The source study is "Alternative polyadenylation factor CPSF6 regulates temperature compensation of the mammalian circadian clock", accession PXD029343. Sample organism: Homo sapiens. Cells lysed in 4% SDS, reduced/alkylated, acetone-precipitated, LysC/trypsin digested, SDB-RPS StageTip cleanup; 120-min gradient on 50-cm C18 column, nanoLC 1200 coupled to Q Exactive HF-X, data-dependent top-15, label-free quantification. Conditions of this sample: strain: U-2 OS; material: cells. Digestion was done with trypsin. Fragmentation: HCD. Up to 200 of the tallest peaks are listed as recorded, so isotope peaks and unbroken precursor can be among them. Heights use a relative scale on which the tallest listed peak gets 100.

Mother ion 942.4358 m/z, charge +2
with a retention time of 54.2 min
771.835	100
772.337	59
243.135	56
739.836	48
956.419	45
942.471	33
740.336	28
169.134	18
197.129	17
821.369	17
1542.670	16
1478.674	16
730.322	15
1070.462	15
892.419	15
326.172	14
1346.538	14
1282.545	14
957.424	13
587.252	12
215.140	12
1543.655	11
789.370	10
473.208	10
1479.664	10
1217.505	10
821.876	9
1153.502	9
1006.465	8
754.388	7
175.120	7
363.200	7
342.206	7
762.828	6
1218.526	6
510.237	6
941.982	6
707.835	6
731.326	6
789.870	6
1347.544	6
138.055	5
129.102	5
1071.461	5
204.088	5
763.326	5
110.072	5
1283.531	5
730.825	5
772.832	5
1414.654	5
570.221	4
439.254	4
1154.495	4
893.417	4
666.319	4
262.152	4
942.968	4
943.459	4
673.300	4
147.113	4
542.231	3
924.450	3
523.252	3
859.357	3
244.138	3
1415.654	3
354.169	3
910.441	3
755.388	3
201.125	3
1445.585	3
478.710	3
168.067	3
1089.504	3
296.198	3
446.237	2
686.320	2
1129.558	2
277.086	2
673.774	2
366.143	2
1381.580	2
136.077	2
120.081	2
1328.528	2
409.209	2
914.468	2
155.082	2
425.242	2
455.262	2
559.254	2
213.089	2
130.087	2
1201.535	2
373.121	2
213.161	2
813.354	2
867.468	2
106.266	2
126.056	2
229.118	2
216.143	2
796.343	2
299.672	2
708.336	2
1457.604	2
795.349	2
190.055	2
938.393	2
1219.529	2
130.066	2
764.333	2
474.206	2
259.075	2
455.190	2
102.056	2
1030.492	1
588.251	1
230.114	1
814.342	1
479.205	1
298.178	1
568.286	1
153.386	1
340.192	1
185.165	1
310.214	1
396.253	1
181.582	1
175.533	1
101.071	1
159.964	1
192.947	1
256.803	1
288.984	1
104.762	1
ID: LEVPVEM(+15.99)NPEGYM(+15.99)TSR
Match confidence: 99%
Runners-up: none in contention
Modifications: oxidation on M7 and oxidation on M13
Theoretical neutral mass: 1882.8441 Da
Precursor error: +6.9 ppm
Intensity explained: 75%
Backbone bonds with an ion: 14 of 15
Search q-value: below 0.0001
Protein: Basal cell adhesion molecule (BCAM, P50895)
Residues: 192-207
Organism: Homo sapiens
Annotation: y13^2 (771.835) | y13^2 isotope (772.337) | b2 (243.135) | y13-CH4SO^2 (739.836) | y8 (956.419) | y13-CH4SO^2 isotope (740.336) | internal-VP-CO (169.134) | internal-VP (197.129) | y14^2 (821.369) | y13 (1542.670) | y13-CH4SO (1478.674) | y6 (730.322) | y9 (1070.462) | y8-CH4SO (892.419) | internal-EVP (326.172) | y11 (1346.538) | y11-CH4SO (1282.545) | y8 isotope (957.424) | internal-PVEM(+15.99)N (587.252) | a2 (215.140) | y14-CH4SO^2 (789.370) | internal-PVEM(+15.99) (473.208) | y10 (1217.505) | y14^2 isotope (821.876) | y10-CH4SO (1153.502) | y9-CH4SO (1006.465) | y1 (175.120) | y3 (363.200) | b3 (342.206) | y13-H2O^2 (762.828) | y4 (510.237) | y6 isotope (731.326) | y14-CH4SO^2 isotope (789.870) | y11 isotope (1347.544) | y9 isotope (1071.461) | y13-H2O^2 isotope (763.326) | y13^2 2nd isotope (772.832) | b4 (439.254) | y8-CH4SO isotope (893.417) | y6-CH4SO (666.319) | y2 (262.152) | y5 (673.300) | y7 (859.357) | b2 isotope (244.138) | b8-H2O (910.441) | internal-EV-CO (201.125) | y8^2 (478.710) | internal-VPV (296.198) | y4-CH4SO (446.237) | internal-EM(+15.99) (277.086) | y11^2 (673.774) | imm(Y) (136.077) | y11-H2O (1328.528) | internal-EVPV (425.242) | internal-EV (229.118) | a2 isotope (216.143) | internal-EM(+15.99)-H2O (259.075) | imm(E) (102.056) | internal-PVEM(+15.99)N isotope (588.251)